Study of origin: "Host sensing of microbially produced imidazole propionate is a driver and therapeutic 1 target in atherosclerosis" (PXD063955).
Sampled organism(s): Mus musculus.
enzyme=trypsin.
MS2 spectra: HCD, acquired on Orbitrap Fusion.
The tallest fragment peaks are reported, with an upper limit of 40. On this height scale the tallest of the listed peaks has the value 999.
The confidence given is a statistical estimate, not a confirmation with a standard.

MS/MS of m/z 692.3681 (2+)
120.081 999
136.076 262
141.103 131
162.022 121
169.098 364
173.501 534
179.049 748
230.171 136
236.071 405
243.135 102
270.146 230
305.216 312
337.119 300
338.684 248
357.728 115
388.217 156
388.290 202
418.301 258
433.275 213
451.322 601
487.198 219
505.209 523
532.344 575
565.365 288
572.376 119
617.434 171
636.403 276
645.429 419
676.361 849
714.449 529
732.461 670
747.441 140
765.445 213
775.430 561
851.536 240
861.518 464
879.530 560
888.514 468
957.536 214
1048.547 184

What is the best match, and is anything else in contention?
[TMTpro]-LNISFPATGC[Carbamidomethyl], probability 0.99

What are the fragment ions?
imm(F) 120.081
int PA-CO 141.103
int PA 169.098
y1 179.049
y2 236.071
int PAT 270.146
cleaved tag 305.216
y3 337.119
b1 418.301
y5-H2O 487.198
y5 505.209
b2 532.344
a3 617.434
b3 645.429
b4-H2O 714.449
b4 732.461
a5 851.536
b5-H2O 861.518
b5 879.530

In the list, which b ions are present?
b1, b2, b3, b4 and b5.

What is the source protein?
Small ribosomal subunit protein eS6 (Rps6, P62754), residues 3 to 12.

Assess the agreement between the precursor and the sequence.
Theoretical m/z 692.3667; mass error +2.0 ppm.